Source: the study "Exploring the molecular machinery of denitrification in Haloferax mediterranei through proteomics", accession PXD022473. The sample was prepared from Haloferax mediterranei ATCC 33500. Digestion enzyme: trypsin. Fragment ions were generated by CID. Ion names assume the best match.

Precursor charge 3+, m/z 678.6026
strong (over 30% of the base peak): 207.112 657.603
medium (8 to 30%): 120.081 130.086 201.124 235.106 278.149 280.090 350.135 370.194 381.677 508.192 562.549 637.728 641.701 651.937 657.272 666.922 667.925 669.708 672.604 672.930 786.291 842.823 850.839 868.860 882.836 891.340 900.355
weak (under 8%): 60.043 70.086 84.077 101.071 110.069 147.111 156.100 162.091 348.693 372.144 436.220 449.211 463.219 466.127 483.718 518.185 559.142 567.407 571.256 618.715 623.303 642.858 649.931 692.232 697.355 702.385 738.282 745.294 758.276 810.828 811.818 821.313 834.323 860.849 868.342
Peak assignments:
- 110.069: Imm-H
- 120.081: Imm-F
- 130.086: y1-NH3
- 147.111: y1
- 207.112: a2
- 235.106: b2
- 350.135: b3
- 449.211: y7++
- 463.219: b4
- 571.256: y9++
- 623.303: y5
- 637.728: b11++
- 657.272: precursor-CH4SO+++
- 672.604: precursor-H2O+++
- 672.930: precursor-NH3+++
- 786.291: y13++
- 834.323: y14-NH3++
- 842.823: y14++
- 868.342: y15-CH4SO++
- 891.340: y15-H2O++
- 900.355: y15++
Sequence: SFDIGYDGEDHHIM(+15.99)SEK and a calcium ion in place of two protons (+37.947 Da), position not fixed by the fragments
Confidence: highly likely, 90%
Organism: Haloferax mediterranei